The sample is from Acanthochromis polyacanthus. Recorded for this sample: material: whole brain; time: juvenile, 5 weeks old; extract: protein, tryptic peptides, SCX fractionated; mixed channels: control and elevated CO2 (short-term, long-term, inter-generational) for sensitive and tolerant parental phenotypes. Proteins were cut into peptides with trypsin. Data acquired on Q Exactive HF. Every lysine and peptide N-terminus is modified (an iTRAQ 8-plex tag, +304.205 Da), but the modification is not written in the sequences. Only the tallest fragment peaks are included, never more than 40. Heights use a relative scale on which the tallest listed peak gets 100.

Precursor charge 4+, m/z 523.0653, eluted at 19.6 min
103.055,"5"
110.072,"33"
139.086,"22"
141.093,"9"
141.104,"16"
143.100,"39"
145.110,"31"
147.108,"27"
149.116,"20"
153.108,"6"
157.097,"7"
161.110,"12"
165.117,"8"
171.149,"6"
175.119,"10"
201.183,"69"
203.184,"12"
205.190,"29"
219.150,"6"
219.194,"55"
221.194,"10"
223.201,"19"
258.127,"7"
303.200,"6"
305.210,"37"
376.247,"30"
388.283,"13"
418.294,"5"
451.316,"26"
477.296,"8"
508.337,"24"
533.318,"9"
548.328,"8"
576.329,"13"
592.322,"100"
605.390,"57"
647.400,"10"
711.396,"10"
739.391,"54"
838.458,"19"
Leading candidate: ATDFVVDKPGK, high, 99%
Molecular formula: C74[13C]21H157N22[15N]3O26
Mass error: -1.3 ppm
Explained intensity: 43%
From protein: Isocitrate dehydrogenase [NADP] (A0A3Q1G8R7)
Position in protein: 182-192
Species: Acanthochromis polyacanthus
Precursor neutral mass: 2088.232 Da
Peak annotations: 303.200 y3++; 305.210 cleaved tag; 376.247 b1; 451.316 y1; 477.296 b2; 508.337 y2; 592.322 b3; 605.390 y3; 647.400 int(VDK); 711.396 a4; 739.391 b4; 838.458 b5